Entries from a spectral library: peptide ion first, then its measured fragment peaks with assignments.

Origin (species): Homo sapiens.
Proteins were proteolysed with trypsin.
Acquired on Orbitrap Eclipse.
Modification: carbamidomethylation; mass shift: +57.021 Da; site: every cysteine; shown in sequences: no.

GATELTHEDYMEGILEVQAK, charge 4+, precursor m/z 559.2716
182.081: 18
185.092: 19
187.072: 23 = internal EG
188.074: 50
203.103: 26 = internal TE-CO
212.103: 24 = b3-H2O+
213.087: 28 = internal TE-H2O
215.139: 42 = internal LT
218.150: 62 = y2+
219.113: 22
228.135: 23 = internal VQ
230.114: 39 = b3+
231.098: 55 = internal TE
233.096: 189 = internal ME-CO
239.114: 18 = internal TH
243.134: 83 = internal EL
247.108: 20
261.091: 255 = internal ME
300.156: 21 = internal EGI
318.112: 193 = internal MEG
328.199: 35 = y3-H2O+
329.183: 48 = y3-NH3+
339.167: 24 = internal EVQ-H2O
341.146: 34 = b4-H2O+
344.206: 184 = y6++
346.209: 93 = y3+
357.178: 26 = internal EVQ
382.137: 38 = internal HED
403.202: 129
413.240: 24 = internal EGIL
413.683: 33
431.197: 83 = internal MEGI
445.278: 302 = y4+
468.708: 119 = b9-H2O++
477.713: 28 = b9++
481.218: 27
483.185: 57 = internal THED
485.718: 21
495.216: 20
514.721: 21
523.726: 25
527.237: 18
536.242: 112
541.234: 37
541.298: 19
544.281: 19
545.247: 142
550.240: 220 = b10-H2O++
550.295: 33 = y10-H2O++
556.310: 54 = y5-H2O+
574.321: 591 = y5+
577.761: 18
578.260: 18
596.269: 58
615.760: 38 = b11-H2O++
646.249: 34
653.769: 34
665.360: 25
680.282: 38 = b12-H2O++
687.405: 999 = y6+
689.287: 29 = b12++
692.338: 16 = b7-H2O+
699.787: 21
707.301: 17
708.792: 167 = b13-H2O++
710.349: 22 = b7+
717.798: 85 = b13++
725.312: 43
731.338: 23
759.333: 49
765.334: 34 = b14-H2O++
800.490: 67 = y7+
808.350: 17
816.355: 25
826.360: 78
839.392: 31 = b8+
843.386: 28
857.511: 607 = y8+
887.392: 32
888.379: 39
897.398: 17
903.350: 22
936.408: 68 = b9-H2O+
945.398: 25
954.419: 526 = b9+
968.544: 25 = y9-H2O+
970.429: 26
986.554: 157 = y9+
989.425: 69
1004.399: 31
1016.435: 50
1046.445: 76
1076.439: 17
1099.472: 47 = b10-H2O+
1117.482: 120 = b10+
1120.467: 20
1248.523: 38 = b11+
1306.530: 42
1416.578: 31 = b13-H2O+
1434.588: 87 = b13+
Confidence: secure

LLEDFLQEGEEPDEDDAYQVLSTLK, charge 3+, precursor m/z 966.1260
181.540: 432
187.071: 70 = internal EG
199.180: 59 = a2+
213.087: 82 = internal PD
227.066: 79
227.175: 73 = b2+
244.093: 704
260.197: 64 = y2+
292.129: 52 = internal YQ
298.103: 55
342.129: 127 = internal EPD
356.218: 57 = b3+
357.177: 273
361.244: 141 = y3+
392.214: 101
412.182: 64
426.198: 242
444.209: 202
448.276: 646 = y4+
457.156: 125 = internal PDED
471.244: 71 = b4+
475.287: 56
476.279: 58 = y8++
505.229: 66 = internal LEDF
525.266: 331
543.277: 78
561.360: 304 = y5+
572.183: 217 = internal PDEDD
618.313: 218 = b5+
629.343: 77
632.797: 80
638.350: 52
643.220: 106 = internal PDEDDA
656.361: 115
660.429: 290 = y6+
673.371: 85
708.377: 112
731.397: 224 = b6+
746.371: 71
751.398: 109
757.911: 94
785.403: 57
788.379: 76 = y14-H2O++
788.487: 395 = y7+
788.880: 133 = y14-H2O++ isotope
797.385: 999 = y14++
859.455: 229 = b7+
861.906: 114 = y15++
862.407: 137 = y15++ isotope
864.486: 155
885.485: 66
921.501: 132
934.341: 78
934.464: 208
935.518: 95
951.549: 505 = y8+
954.449: 57
954.937: 137 = y17++
955.112: 64
960.442: 137 = p-NH3+++
960.507: 168 = a8+
960.789: 57
971.036: 56
988.497: 243 = b8+
999.545: 236
1006.556: 81
1019.459: 121 = y18++
1022.586: 200 = y9+
1033.411: 52
1045.518: 65 = b9+
1056.566: 338
1074.987: 60
1083.488: 91 = y19++
1112.081: 80
1119.638: 55
1121.088: 472
1137.612: 240 = y10+
1151.502: 58
1168.506: 115
1174.561: 296 = b10+
1177.630: 912
1227.164: 277
1252.640: 265 = y11+
1257.679: 73
1262.173: 71
1264.585: 70
1270.680: 524
1285.594: 52 = b11-H2O+
1286.588: 59 = b11-NH3+
1303.603: 530 = b11+
1327.222: 146
1327.722: 316
1345.734: 206
1381.682: 79 = y12+
1416.751: 75
1496.708: 75 = y13+
1515.815: 54
1552.692: 56
1593.761: 318 = y14+
1613.884: 53
Confidence: secure

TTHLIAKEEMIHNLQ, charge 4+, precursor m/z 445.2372
167.056: 61
175.108: 69 = a2+
183.150: 40
200.140: 66
203.103: 61 = b2+
211.145: 35
223.156: 40
239.115: 71
251.151: 96
252.110: 76
269.672: 34
296.136: 37
322.152: 67 = b3-H2O+
340.163: 187 = b3+
341.020: 29
342.998: 32
352.199: 39 = internal THL
359.030: 999
365.194: 45 = internal IHN
380.450: 65
380.701: 58
401.723: 55
401.884: 45
401.973: 57
406.199: 54
407.887: 188
425.253: 30 = a4+
429.090: 318
435.235: 40 = b4-H2O+
436.480: 46
436.729: 47
438.752: 31 = b8-H2O++
439.566: 153
440.983: 130 = p-NH3++++
441.233: 123 = p-NH3++++ isotope
447.757: 32 = b8++
453.247: 170 = b4+
459.585: 42
462.914: 35
467.929: 42
468.917: 225 = b12+++
473.248: 87
477.231: 30
477.260: 41
486.252: 52
494.238: 37 = y4-NH3+
497.600: 39
497.934: 43
500.928: 134
506.259: 40
506.932: 995 = b13+++
510.943: 31
512.279: 49 = b9++
520.276: 48
529.291: 35
529.622: 59
533.294: 41
533.773: 52
535.294: 281
538.623: 66
538.956: 72
539.800: 37
544.626: 294 = b14+++
550.302: 164
553.958: 89
562.800: 69
566.332: 110 = b5+
577.279: 30
577.800: 96 = b10++
587.641: 98
587.826: 32
590.316: 80
598.295: 36 = y10-NH3++
601.824: 101
611.327: 50
620.345: 49
625.279: 33
634.342: 92 = b11++
637.370: 95 = b6+
652.348: 31
658.846: 118
688.875: 67
693.867: 37 = b12-H2O++
702.352: 35
702.872: 232 = b12++
709.370: 33
711.380: 31 = y12-NH3++
715.388: 36
754.323: 43
759.894: 197 = b13++
811.392: 58
815.437: 32
839.412: 57
867.407: 31 = y7-NH3+
952.497: 64
953.455: 36
1065.581: 46
1066.539: 38
1154.593: 48 = b10+
1267.677: 48 = b11+
Confidence: secure

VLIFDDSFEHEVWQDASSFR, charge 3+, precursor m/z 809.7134
159.091: 38 = imm. W
175.119: 60 = y1+
181.531: 30
181.540: 999
181.545: 102
181.549: 35
181.553: 29
181.569: 28
185.164: 370 = a2+
187.107: 35
199.180: 32
213.159: 530 = b2+
227.175: 29
228.134: 28
233.165: 71
281.222: 34
286.176: 50
299.171: 32
325.187: 73
326.243: 118 = b3+
405.690: 26 = y7++
438.271: 32
473.311: 29 = b4+
474.219: 59
496.252: 46 = y4+
498.730: 31 = y8++
502.213: 28
520.290: 37
567.288: 103 = y5+
569.365: 139
633.376: 33
636.354: 37
636.855: 49
640.364: 35
656.287: 40
674.298: 32
681.314: 40 = y11++
682.314: 78 = y6+
699.816: 29
706.893: 84
707.395: 370
709.921: 47
716.341: 26 = b12++
728.843: 102
735.318: 29
738.993: 35 = y18+++
739.328: 69 = y18+++ isotope
743.857: 33
746.347: 45
761.432: 65
767.336: 27
776.285: 29
787.344: 36
787.382: 54
797.678: 29
800.869: 34
819.870: 30
820.904: 29
832.469: 196
844.399: 32
859.430: 32
862.885: 28 = y14++
863.386: 60
877.446: 31
878.329: 30
893.932: 33
920.398: 65 = y15++
920.901: 80 = y15++ isotope
926.979: 53
945.553: 99
968.907: 29 = y16-H2O++
969.403: 59 = y16-NH3++
977.912: 242 = y16++
980.461: 170
996.451: 213 = y8+
1007.371: 32
1015.501: 36
1016.591: 79
1031.431: 32
1033.938: 28
1042.946: 37
1043.440: 53
1049.444: 104
1051.446: 567 = y17++
1051.947: 822 = y17++ isotope
1095.519: 81 = y9+
1099.485: 30
1107.988: 682 = y18++
1113.517: 40
1117.637: 131
1164.530: 59 = y19++
1219.523: 36
1224.561: 62 = y10+
1317.725: 28
1361.621: 31 = y11+
1362.622: 52 = y11+ isotope
1432.677: 51
1456.679: 47
1460.702: 40
1490.658: 40 = y12+
Confidence: secure

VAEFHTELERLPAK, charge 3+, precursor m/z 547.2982
166.123: 14
169.097: 140 = internal PA
171.113: 223 = b2+
173.092: 16 = internal AE-CO
173.129: 20
181.540: 38
185.165: 20
201.087: 33 = internal AE
215.139: 13
218.150: 15 = y2+
239.114: 20 = internal HT
249.124: 17
257.140: 13 = internal FH-CO
270.145: 13
282.181: 110 = internal LPA
285.135: 57 = internal FH
300.156: 85 = b3+
315.203: 86 = y3+
355.234: 16
356.206: 19
357.250: 21
365.219: 44
383.229: 93
396.167: 13 = internal EFH-H2O
398.560: 17
413.761: 33 = y7++
414.178: 40 = internal EFH
419.229: 15 = a4+
428.287: 22 = y4+
447.225: 13 = b4+
447.583: 47 = y11+++
457.220: 18
478.282: 16 = y8++
484.593: 90
485.215: 32 = internal AEFH
485.309: 17
490.597: 89 = y12+++
508.272: 21
514.276: 328 = y13+++
515.225: 17 = internal EFHT
524.283: 29
528.806: 119 = y9++
533.288: 23
538.312: 68
541.296: 96 = p-H2O+++
556.288: 19 = a5+
565.299: 20
578.294: 13
584.283: 31 = b5+
584.388: 39 = y5+
586.262: 18
588.331: 101 = y10-H2O++
597.336: 341 = y10++
606.804: 24 = b10++
613.812: 26
644.268: 13
653.333: 20
661.865: 60 = y11-H2O++
662.339: 36
663.347: 56 = b11++
670.870: 389 = y11++
671.345: 13
673.890: 16
697.857: 65
706.863: 30
711.404: 379
711.873: 30 = b12++
713.381: 38
713.431: 53 = y6+
715.305: 17
717.381: 32
717.880: 34
720.362: 39
726.386: 187 = y12-H2O++
733.394: 17
735.392: 847 = y12++
738.386: 24 = b13-H2O++
747.391: 177 = b13++
752.899: 34
756.398: 41
761.905: 136 = y13-H2O++
770.910: 999 = y13++
775.902: 14
812.452: 178
813.487: 21
814.374: 15 = b7+
826.515: 72 = y7+
910.500: 26
925.536: 160
928.511: 21
937.547: 14 = y8-H2O+
955.557: 99 = y8+
957.432: 13
996.573: 94
1038.595: 25 = y9-H2O+
1056.605: 205 = y9+
1113.533: 13
1155.579: 28
1193.664: 24 = y10+
1226.617: 29
Confidence: secure